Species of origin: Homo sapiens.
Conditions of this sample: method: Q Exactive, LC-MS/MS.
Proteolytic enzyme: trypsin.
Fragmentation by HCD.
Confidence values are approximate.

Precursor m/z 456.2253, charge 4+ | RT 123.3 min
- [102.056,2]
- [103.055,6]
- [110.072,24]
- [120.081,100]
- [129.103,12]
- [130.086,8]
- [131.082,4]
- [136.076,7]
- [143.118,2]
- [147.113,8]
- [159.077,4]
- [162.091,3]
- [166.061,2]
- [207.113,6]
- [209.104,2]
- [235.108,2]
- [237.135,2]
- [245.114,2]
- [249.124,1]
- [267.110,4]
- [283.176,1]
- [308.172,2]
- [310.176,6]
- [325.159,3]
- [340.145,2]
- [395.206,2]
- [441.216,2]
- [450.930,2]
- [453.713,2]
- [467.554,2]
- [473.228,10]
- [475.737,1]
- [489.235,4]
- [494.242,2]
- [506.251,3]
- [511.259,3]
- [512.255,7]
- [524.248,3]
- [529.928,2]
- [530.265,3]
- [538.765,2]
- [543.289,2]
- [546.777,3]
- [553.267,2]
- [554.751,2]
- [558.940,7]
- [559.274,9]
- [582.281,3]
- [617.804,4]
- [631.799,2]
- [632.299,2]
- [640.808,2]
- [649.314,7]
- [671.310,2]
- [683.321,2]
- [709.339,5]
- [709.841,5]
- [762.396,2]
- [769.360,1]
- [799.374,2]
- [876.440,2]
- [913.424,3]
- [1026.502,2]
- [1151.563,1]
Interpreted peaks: 147.11 [y(1) +K] | 310.18 [y(2) +Y] | 441.22 [y(3) +M] | 512.26 [y(4) +A] | 649.31 [y(5) +H] | 325.16 [y(5)^2] | 762.40 [y(6) +L] | 876.44 [y(7) +N] | 1151.56 [y(9) +FQ] | 640.81 [y(10)^2 +E] | 709.34 [y(11)^2 +H] | 473.23 [y(11)^3] | 506.25 [y(12)^3 +V] | 529.93 [y(13)^3 +A] | 558.94 [y(14)^3 +S] | 235.11 [b(2) +FS] | 671.31 [b(6)] | 129.10 [y(1)-H2O] | 130.09 [y(1)-NH3] | 494.24 [y(8)-NH3^2] | 631.80 [y(10)-H2O^2] | 632.30 [y(10)-NH3^2] | 207.11 [a(2)] | 131.08 [int. SA-CO] | 159.08 [int. SA] | 209.10 [int. HA] | 237.14 [int. VH] | 267.11 [int. HE] | 308.17 [int. AVH] | 340.15 [int. HAM] | 395.21 [int. SAVH] | 102.06 [imm E] | 110.07 [imm H] | 120.08 [imm F] | 136.08 [imm Y] | 530.27 [y(13)^3 isotope] | 559.27 [y(14)^3 isotope] | 709.84 [y(11)^2 isotope]
Best match: FSAVHEFQNLHAMYK (confidence 0.99)
Formula: C84H120N22O22S
Monoisotopic mass: 1820.8668 Da
Error: +2.9 ppm
Intensity explained: 81%
Backbone bonds with an ion: 13 of 14
Protein match: Glycogen [starch] synthase, liver (GYS2, P54840)
Position in protein: 287-301
Taxon: Homo sapiens
Measured neutral mass: 1820.872 Da
Order not shown by the fragments: F7-Q8